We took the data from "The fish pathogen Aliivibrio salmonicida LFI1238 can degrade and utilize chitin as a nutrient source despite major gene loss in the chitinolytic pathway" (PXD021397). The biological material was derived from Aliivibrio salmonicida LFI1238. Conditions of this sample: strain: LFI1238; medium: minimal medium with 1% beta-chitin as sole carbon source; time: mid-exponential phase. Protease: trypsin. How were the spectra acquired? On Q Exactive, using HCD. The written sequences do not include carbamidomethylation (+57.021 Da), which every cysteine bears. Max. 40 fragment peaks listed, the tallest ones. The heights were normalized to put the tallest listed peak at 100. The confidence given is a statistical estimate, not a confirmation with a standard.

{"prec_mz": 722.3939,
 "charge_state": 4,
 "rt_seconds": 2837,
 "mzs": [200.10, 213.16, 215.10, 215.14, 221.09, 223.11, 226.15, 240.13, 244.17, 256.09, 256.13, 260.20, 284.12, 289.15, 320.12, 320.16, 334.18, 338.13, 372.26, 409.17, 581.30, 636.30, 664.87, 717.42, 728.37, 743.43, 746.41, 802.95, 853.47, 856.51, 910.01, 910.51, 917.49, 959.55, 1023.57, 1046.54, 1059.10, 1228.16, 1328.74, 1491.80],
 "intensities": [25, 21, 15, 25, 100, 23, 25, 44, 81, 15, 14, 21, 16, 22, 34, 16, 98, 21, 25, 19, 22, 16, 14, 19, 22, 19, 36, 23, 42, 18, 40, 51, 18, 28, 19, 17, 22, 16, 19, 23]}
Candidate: GYLVSSYAQVLTLYTDQKIELEKPK
Estimated confidence: secure, 99%
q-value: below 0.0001
Protein: Toluene tolerance protein Ttg2 (VSAL_I0508, B6EMB2)
Protein positions: 101-125
Residues the ladder does not order: G1-Y2, V4-Y7, T15-K18, E20-E22, P24-K25
Labelled peaks: 244.17 [y2]; 372.26 [y3]; 743.43 [y6]; 856.51 [y7]; 1328.74 [y11]; 664.87 [y11²⁺]; 1491.80 [y12]; 746.41 [y12²⁺]; 802.95 [y13²⁺]; 853.47 [y14²⁺]; 910.01 [y15²⁺]; 959.55 [y16²⁺]; 1023.57 [y17²⁺]; 1059.10 [y18²⁺]; 221.09 [b2]; 334.18 [b3]; 226.15 [y2-H2O]; 200.10 [int(AQ)]; 213.16 [int(LV)]; 215.14 [int(LT)]; 320.12 [int(SSY-H2O)]; 338.13 [int(SSY)]; 409.17 [int(SSYA)]; 910.51 [y15²⁺ iso1]